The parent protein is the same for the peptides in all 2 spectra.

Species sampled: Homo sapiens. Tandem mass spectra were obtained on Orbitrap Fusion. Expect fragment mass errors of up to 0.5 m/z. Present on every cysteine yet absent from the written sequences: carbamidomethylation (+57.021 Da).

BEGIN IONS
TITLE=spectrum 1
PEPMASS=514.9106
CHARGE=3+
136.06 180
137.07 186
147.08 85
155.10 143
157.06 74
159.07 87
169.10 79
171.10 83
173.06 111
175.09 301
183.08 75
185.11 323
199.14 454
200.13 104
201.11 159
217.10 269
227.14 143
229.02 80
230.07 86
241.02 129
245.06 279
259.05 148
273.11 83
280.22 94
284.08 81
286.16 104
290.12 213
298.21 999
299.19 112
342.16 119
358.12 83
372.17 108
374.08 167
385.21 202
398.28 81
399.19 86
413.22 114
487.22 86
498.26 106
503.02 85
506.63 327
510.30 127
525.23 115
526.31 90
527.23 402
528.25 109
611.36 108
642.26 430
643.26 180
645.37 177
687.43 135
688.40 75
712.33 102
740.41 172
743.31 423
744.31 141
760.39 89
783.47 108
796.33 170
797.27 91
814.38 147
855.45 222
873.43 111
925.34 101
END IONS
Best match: LLDEEEATDNDLR[Label:13C(6)15N(4)]
Confidence: 99%
Annotated peaks:
298.21 y2
199.14 a2
642.26 y5
743.31 y6
527.23 y4
185.11 y1
643.26 y5 iso1
814.38 y7
227.14 b2
744.31 y6 iso1
342.16 b3
413.22 y3
528.25 y4 iso1
372.17 y6 2+

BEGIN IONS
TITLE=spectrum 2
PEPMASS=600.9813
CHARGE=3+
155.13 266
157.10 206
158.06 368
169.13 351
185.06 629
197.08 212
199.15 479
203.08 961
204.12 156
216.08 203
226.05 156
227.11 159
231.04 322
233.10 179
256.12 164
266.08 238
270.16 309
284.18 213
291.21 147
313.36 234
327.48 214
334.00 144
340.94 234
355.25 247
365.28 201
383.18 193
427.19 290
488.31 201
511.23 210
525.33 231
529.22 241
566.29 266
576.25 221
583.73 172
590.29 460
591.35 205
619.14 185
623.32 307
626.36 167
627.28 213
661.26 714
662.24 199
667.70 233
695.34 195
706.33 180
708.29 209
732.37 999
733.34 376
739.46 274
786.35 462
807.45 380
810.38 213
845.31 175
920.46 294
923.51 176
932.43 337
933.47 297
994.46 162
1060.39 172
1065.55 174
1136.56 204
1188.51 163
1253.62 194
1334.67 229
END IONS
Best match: MVPVSVQQSLAAYNQR[Label:13C(6)15N(4)]
Confidence: 99%
Annotated peaks:
732.37 y6
203.08 a2
661.26 y5
185.06 y1
786.35 y14 2+
590.29 y4
733.34 y6 iso1
932.43 y8
231.04 b2
427.19 y3 or b4
157.10 y2 2+
591.35 y4 iso1
662.24 y5 iso1
845.31 y7
1060.39 y9
1188.51 y10

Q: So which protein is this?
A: Programmed cell death 6-interacting protein (PDCD6IP, Q8WUM4).

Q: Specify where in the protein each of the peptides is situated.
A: MVPVSVQQSLAAYNQR (358-373), LLDEEEATDNDLR (457-469).

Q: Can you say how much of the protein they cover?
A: 29 of 868 amino acid residues (3%).